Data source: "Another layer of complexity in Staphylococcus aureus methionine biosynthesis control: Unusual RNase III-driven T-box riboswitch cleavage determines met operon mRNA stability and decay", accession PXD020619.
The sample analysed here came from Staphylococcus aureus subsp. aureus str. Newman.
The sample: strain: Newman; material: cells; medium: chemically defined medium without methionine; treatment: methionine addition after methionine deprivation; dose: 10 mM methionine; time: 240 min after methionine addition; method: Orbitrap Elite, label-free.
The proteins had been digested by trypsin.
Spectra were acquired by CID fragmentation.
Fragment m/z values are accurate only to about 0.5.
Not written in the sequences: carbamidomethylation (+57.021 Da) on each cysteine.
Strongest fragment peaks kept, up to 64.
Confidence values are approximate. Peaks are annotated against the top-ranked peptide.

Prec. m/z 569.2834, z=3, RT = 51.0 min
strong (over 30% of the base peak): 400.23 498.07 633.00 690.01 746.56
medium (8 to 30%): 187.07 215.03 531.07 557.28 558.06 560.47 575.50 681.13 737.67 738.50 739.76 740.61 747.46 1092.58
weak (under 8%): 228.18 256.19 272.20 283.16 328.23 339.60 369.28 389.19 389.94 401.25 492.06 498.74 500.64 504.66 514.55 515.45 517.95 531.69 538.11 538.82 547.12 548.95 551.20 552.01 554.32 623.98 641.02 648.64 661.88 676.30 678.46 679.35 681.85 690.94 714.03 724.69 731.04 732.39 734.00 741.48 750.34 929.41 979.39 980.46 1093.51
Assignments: {"a2": 187.07, "b2": 215.03, "b3": 328.23, "y3": 400.23, "y3 isotope": 401.25, "y12+++": 498.07, "y8++": 517.95, "y13+++": 531.07, "b5": 557.28, "y9++": 575.50, "y10++": 633.00, "y5": 678.46, "y5 isotope": 679.35, "y11-H2O++ or y11-NH3++": 681.13, "y11++": 690.01, "y12-H2O++ or y12-NH3++": 737.67, "y12++": 746.56, "b8": 929.41}
Ranked matches:
  DVLNN[+0.9840]DKEVYDPRK, strong
Modified residues: deamidation on N5 | Chemical formula: C73H116N20O27 | Calculated monoisotopic mass: 1704.8319 Da | Explained intensity: 64% | Cleavages seen: 9 of 13 | Precursor neutral mass: 1704.828 Da | Order not fixed by the main ion series: K7-E8, Y10-D11, P12-K14